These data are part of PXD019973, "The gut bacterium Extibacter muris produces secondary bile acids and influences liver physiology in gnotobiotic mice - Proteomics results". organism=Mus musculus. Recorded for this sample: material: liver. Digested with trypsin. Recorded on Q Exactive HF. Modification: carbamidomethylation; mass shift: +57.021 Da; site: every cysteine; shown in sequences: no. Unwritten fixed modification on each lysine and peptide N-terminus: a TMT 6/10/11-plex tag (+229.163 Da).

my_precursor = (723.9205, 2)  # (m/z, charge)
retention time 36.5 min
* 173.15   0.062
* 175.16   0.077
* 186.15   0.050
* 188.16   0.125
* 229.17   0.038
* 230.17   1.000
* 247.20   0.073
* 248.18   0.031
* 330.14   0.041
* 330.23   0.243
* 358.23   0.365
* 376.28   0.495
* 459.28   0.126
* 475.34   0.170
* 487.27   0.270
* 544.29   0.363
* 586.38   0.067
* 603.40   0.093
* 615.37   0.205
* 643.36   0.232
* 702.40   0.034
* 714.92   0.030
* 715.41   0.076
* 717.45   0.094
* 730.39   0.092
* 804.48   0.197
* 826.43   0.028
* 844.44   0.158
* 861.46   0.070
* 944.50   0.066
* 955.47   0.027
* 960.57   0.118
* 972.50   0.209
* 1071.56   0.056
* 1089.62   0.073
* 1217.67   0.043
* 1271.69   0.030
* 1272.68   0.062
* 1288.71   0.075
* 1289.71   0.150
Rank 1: QEGVSNQVK (99%)
Calculated mass: 1445.8244 Da | Share of listed intensity explained: 85% | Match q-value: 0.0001 | Protein: Ribosome-binding protein 1 (Rrbp1, Q99PL5) | Protein positions: 753-761 | Organism: Mus musculus | Precursor neutral mass: 1445.826 Da | Residues whose order the peaks leave open: none
Annotated peaks:
* 376.28 = y1
* 475.34 = y2
* 603.40 = y3
* 717.45 = y4
* 804.48 = y5
* 960.57 = y7
* 1089.62 = y8
* 358.23 = b1
* 487.27 = b2
* 544.29 = b3
* 643.36 = b4
* 730.39 = b5
* 844.44 = b6
* 972.50 = b7
* 1071.56 = b8
* 586.38 = y3-NH3
* 826.43 = b6-H2O
* 955.47 = b7-NH3
* 330.23 = a1
* 459.28 = a2
* 615.37 = a4
* 702.40 = a5
* 944.50 = a7
* 714.92 = parent-H2O 2+
* 715.41 = parent-NH3 2+
* 330.14 = int. SNQ
* 230.17 = intact tag